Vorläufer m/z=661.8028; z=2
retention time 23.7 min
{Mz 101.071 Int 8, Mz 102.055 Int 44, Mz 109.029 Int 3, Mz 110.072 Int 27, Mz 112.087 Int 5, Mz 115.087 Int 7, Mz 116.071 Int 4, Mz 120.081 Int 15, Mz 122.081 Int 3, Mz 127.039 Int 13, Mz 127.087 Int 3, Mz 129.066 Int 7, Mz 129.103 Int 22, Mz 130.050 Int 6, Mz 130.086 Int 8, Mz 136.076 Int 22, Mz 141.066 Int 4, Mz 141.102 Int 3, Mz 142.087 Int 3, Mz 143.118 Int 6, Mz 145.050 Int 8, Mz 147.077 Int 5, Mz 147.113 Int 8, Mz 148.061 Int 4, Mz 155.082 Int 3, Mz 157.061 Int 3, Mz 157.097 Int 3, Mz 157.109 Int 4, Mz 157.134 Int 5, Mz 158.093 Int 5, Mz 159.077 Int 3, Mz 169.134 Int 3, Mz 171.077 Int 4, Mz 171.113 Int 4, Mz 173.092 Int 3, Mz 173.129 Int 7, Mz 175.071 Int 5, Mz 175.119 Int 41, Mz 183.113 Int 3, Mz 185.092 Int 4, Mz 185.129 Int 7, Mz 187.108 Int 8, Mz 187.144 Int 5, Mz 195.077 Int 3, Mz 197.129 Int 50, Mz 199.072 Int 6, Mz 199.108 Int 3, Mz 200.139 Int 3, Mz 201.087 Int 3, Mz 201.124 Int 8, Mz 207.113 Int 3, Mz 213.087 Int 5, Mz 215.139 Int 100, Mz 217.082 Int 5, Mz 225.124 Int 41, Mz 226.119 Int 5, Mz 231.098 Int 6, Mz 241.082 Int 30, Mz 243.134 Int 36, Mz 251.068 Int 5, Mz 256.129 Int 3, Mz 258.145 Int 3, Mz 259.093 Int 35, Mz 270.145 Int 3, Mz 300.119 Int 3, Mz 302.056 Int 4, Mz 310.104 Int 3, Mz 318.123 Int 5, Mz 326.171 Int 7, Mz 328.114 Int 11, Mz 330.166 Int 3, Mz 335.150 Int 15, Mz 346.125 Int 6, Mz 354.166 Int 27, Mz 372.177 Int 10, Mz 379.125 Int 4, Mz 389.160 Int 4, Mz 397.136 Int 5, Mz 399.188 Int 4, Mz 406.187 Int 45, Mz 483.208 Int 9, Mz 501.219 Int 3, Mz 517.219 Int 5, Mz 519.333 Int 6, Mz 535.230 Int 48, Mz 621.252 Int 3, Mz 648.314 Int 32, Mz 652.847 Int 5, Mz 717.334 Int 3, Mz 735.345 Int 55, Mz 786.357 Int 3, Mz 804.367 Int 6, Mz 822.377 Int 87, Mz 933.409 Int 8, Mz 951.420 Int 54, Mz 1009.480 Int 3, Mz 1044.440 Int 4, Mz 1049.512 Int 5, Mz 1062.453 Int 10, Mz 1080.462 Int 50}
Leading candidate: ELQ[Deamidated]ESSLEAC[Carbamidomethyl]R
Estimated confidence: 99%
Mods: deamidation on Q3 and carbamidomethylation on C10
Chemical formula: C52H87N15O23S
Bonds covered: 9 of 10
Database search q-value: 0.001
Neutral mass: 1321.591 Da
Residues the ladder does not order: E1-L2
Peak labels:
- 215.139: a2
- 822.377: y7
- 735.345: y6
- 951.420: y8
- 1080.462: y9
- 535.230: y4
- 406.187: y3
- 102.055: a1
- 175.119: y1
- 225.124: b2-18
- 243.134: b2
- 259.093: internal Q[Deamidated]E
- 648.314: y5
- 241.082: internal Q[Deamidated]E-18
- 354.166: b3-18
- 335.150: y2
- 328.114: internal Q[Deamidated]ES-18
- 1062.453: y9-18
- 372.177: b3
- 483.208: b4-18
- 933.409: y8-18
- 201.124: internal SL
- 173.129: internal SL-28
- 346.125: internal Q[Deamidated]ES
- 231.098: internal Q[Deamidated]E-28
- 199.072: internal ES-18
- 804.367: y7-18
- 318.123: y2-17
- 158.093: y1-17
- 147.077: internal SS-28
- 217.082: internal ES
- 517.219: y4-18
- 175.071: internal SS
- 112.087: imm. R-17
- 157.109: y1-18
- 389.160: y3-17
- 201.087: internal EA
- 330.166: internal SLE
- 717.334: y6-18
- 157.061: internal SS-18
- 183.113: internal SL-18
- 173.092: internal EA-28
- 501.219: b4

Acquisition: The sample: material: painting ground layer (canvas). The protease used was trypsin. For these measurements the instrument was Q Exactive HF and fragmentation was done by HCD.